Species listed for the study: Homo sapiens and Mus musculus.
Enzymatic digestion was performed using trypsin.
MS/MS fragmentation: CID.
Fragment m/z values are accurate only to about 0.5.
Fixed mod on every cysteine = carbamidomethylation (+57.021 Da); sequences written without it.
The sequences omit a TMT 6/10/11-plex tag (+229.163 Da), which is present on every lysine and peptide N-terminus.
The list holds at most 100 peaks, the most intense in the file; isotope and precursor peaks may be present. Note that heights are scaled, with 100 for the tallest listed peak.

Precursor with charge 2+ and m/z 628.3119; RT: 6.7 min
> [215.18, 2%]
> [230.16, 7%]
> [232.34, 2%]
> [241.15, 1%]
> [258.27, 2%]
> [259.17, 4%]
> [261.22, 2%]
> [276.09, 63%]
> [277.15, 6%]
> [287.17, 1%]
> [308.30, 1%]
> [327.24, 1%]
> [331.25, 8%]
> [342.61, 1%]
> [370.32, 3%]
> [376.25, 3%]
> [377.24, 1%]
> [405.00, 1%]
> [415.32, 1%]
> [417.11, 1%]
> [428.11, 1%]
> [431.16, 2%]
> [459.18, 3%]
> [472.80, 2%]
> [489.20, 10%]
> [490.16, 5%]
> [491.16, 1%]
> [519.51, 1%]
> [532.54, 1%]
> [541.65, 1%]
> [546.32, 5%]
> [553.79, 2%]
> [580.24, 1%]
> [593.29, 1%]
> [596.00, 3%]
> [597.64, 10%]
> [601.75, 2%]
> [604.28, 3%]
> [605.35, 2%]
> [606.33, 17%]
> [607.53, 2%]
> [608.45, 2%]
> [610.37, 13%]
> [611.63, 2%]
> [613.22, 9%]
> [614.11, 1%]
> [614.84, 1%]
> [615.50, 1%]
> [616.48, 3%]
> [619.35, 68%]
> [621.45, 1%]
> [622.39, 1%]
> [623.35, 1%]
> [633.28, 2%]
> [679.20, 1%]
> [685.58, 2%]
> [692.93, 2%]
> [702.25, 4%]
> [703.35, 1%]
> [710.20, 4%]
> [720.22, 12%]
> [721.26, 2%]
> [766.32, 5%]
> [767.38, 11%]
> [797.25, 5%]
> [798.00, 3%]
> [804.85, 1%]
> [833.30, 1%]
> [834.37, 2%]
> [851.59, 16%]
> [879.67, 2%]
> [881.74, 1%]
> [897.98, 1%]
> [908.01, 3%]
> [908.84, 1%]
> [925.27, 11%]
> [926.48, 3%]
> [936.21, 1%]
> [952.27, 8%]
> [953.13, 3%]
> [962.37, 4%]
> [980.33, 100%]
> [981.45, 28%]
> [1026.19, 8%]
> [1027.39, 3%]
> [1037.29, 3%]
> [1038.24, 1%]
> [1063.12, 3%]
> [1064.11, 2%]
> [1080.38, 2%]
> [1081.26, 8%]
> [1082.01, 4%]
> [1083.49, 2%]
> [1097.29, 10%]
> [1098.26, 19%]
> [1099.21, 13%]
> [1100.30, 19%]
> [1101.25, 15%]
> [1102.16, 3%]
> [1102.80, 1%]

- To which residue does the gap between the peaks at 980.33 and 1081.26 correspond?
  Spacing 100.93 -> threonine (T), residue mass 101.05.

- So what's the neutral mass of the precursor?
  The m/z less the proton mass (1.00728), all multiplied by 2, is 1254.609 Da.

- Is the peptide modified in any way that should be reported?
  No reportable modification.

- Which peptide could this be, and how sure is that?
  TQSSSMETR - 99%

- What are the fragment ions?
  259.17 y2-NH3 | 276.09 y2 | 331.25 b1 | 459.18 b2 | 546.32 b3 | 619.35 parent-H2O(2+) | 633.28 b4 | 702.25 b5-H2O | 710.20 y6 | 720.22 b5 | 721.26 b5 iso1 | 797.25 y7 | 925.27 y8 | 962.37 b7-H2O | 980.33 b7 | 981.45 b7 iso1 | 1081.26 b8

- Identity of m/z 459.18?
  The ion b2 accounts for m/z 459.18: the first 2 residues (TQ), charge 1+.